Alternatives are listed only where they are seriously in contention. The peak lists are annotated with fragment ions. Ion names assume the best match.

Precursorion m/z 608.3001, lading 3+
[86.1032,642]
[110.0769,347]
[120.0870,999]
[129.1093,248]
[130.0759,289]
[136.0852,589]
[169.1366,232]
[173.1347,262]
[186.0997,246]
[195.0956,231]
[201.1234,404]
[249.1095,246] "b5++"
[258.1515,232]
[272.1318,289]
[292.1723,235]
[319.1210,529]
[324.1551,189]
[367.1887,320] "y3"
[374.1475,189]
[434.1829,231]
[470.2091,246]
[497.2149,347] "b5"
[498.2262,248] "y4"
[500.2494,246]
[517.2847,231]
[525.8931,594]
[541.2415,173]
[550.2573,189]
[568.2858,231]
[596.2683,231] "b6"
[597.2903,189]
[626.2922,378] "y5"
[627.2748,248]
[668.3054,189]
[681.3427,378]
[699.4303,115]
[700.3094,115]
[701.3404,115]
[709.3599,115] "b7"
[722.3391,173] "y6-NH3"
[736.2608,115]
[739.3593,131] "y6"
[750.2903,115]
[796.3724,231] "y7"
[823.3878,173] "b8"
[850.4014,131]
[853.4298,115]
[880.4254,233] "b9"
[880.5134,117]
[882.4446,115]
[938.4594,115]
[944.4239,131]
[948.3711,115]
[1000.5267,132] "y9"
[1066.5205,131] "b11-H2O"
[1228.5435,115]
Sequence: SSQHGVINGFGIQMGYK (99%)
Modified residues: none
Elemental formula: C80H123N23O24S
Monoisotopic mass: 1821.8832 Da
Mass error: -2.6 ppm
Share of listed intensity explained: 22%
Cleavages seen: 10 of 16
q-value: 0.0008
Neutral mass: 1821.878 Da

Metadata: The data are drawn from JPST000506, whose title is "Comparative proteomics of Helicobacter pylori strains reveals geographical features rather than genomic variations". Conditions of this sample: organism: Helicobacter pylori. The enzyme used for digestion was trypsin.